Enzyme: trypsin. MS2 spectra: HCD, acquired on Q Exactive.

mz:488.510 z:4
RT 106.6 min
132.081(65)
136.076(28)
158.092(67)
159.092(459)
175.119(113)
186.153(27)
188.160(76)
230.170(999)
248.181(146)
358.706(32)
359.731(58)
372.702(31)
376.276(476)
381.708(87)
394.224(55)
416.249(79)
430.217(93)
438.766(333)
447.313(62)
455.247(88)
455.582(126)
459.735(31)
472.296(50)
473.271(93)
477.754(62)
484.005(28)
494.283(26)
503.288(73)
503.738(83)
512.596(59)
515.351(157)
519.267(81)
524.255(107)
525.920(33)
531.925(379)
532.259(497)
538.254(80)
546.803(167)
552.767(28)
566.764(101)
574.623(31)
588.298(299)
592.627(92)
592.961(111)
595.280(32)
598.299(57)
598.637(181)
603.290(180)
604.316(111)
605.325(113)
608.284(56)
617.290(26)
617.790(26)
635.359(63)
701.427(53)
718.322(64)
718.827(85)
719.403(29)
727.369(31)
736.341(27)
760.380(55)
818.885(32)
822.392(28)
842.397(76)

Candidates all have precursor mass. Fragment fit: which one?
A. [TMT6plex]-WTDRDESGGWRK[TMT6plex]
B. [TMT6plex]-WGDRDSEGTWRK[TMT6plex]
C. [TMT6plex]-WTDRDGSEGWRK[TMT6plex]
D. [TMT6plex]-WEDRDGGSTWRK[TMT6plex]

It is B, [TMT6plex]-WGDRDSEGTWRK[TMT6plex].

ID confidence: near certain, 99%
Ion assignments: 376.276 (y1); 359.731 (y3++); 438.766 (y5++); 503.288 (y6++); 546.803 (y7++); 604.316 (y8++); 455.247 (y9+++); 512.596 (y11+++); 416.249 (b1); 473.271 (b2); 588.298 (b3); 372.702 (b4++); 430.217 (b5++); 538.254 (b7++); 566.764 (b8++); 617.290 (b9++); 525.920 (b11+++); 515.351 (y2-NH3); 701.427 (y3-NH3); 494.283 (y6-H2O++); 727.369 (b4-NH3); 842.397 (b5-NH3); 608.284 (b9-H2O++); 484.005 (precursor-H2O++++); 159.092 (imm(W)); 230.170 (cleaved tag); 455.582 (y9+++ isotope); 617.790 (b9++ isotope)